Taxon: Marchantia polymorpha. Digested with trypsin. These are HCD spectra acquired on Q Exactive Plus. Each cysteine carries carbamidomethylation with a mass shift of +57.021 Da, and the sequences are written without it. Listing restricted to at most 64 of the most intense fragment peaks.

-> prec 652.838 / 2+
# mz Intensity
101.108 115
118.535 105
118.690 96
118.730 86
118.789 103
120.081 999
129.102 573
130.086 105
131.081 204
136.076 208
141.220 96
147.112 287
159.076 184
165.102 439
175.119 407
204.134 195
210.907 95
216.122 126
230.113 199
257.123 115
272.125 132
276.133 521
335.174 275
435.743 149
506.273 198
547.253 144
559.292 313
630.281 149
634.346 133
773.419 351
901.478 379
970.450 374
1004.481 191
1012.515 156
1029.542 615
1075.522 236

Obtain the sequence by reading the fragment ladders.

At charge 2+, a precursor m/z of 652.838 gives a neutral mass of 1303.661 Da.

y ions, from the C-terminus, starting at water plus a proton (19.018):
y1 175.119: +156.101 = R
y? 559.292: +384.173 = a gap that this step does not resolve
y? 773.419: +214.127 = a gap consistent with L/I + T
y? 901.478: +128.059 = Q
y? 1029.542: +128.064 = Q
Step from the final y ion to the whole peptide (MH+): 275.13 = a gap consistent with F + Q, or K + M(+15.99)

The steps fix [275.13 Da]QQ[214.127 Da][384.173 Da]R, where a mass stands for residues that they leave open.

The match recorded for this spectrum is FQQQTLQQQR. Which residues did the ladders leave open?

FQ accounts for the 275.13 gap (calc. 275.127).
TL accounts for the 214.127 gap (calc. 214.132).
QQQ accounts for the 384.173 gap (calc. 384.176).
The whole peptide comes to 1303.663 Da, against 1303.661 measured.

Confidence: very strong
Ion assignments: [(120.081, "Imm-F"), (175.119, "y1"), (230.113, "internal QT"), (257.123, "internal QQ"), (276.133, "b2"), (506.273, "y8-H2O 2+"), (559.292, "y4"), (773.419, "y6"), (901.478, "y7"), (1012.515, "y8-NH3"), (1029.542, "y8")]